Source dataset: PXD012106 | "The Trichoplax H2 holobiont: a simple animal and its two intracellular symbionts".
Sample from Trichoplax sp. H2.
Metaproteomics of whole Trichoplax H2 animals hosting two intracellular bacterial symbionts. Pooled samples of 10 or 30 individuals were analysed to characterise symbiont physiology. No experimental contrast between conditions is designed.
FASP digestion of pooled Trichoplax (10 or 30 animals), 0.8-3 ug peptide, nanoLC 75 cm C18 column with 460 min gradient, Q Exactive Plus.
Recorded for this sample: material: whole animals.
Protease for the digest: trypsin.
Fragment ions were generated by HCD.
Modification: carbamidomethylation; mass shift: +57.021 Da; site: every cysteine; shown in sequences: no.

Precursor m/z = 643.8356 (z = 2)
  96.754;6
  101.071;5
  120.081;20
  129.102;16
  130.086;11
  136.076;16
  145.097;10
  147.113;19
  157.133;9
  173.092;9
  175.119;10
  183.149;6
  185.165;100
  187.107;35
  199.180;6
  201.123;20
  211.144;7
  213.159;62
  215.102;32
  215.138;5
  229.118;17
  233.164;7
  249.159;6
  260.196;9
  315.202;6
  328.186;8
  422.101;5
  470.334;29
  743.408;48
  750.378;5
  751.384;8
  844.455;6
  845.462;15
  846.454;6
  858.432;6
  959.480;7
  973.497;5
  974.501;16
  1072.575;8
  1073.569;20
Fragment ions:
y1: 147.113
y3: 315.202
y7: 743.408
y8: 858.432
y9: 959.480
y10: 1072.575
b2: 215.102
b3: 328.186
y1-18: 129.102
y1-17: 130.086
y2-17: 201.123
a2: 187.107
Imm-F: 120.081
Top hit: DVLTDPPFSPAK
Reliability: near certain
Competing matches: none found
PTMs: none; Elemental formula: C59H91N13O19; Calculated monoisotopic mass: 1285.6554 Da; Backbone bonds with an ion: 6 of 11; Source protein: Amine oxidase domain-containing protein (TRIADDRAFT_54930, B3RTE0); Position in protein: 424-435; Measured neutral mass: 1285.657 Da; Order not shown by the fragments: D1-V2, P6-S9, P10-A11